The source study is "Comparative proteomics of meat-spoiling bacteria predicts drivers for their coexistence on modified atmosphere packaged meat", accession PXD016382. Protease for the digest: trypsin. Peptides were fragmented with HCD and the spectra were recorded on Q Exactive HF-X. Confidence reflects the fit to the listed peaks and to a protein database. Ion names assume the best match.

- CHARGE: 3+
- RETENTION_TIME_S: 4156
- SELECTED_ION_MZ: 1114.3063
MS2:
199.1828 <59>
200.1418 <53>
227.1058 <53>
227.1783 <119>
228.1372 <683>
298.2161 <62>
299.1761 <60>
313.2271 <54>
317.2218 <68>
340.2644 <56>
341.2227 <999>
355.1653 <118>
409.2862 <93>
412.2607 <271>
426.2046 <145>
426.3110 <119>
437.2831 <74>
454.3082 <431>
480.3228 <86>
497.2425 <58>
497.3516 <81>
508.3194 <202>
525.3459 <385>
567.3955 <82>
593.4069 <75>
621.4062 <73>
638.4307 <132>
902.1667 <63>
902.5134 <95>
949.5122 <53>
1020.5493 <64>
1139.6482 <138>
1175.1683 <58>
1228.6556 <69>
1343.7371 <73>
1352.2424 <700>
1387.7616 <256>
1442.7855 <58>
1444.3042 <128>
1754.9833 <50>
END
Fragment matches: 199.1828 (int LI-CO), 200.1418 (a2), 227.1058 (int PE), 227.1783 (int LI), 228.1372 (b2), 298.2161 (int ILA), 313.2271 (a3), 317.2218 (y3), 340.2644 (int LIL), 341.2227 (b3), 355.1653 (int PEQ), 426.2046 (int APEQ), 426.3110 (a4), 437.2831 (b4-NH3), 454.3082 (b4), 567.3955 (b5), 621.4062 (b6-NH3), 638.4307 (b6), 1139.6482 (y20^2), 1175.1683 (y21^2), 1228.6556 (y10), 1343.7371 (b13-NH3), 1352.2424 (y24^2), 1387.7616 (y25^2), 1442.7855 (y12), 1444.3042 (y26^2), 1754.9833 (y15)
Interpretation: INLILAPEQAPAELLALQTLNPDKFFYLGK
Reliability: fairly confident
Precursor error: +14.6 ppm | Cleavages seen: 11 of 29 | Neutral mass: 3339.897 Da | Order taken from the database: I1-N2, P7-Q9, P11-L15, A16-Q18, T19-L20, N21-Y27, L28-K30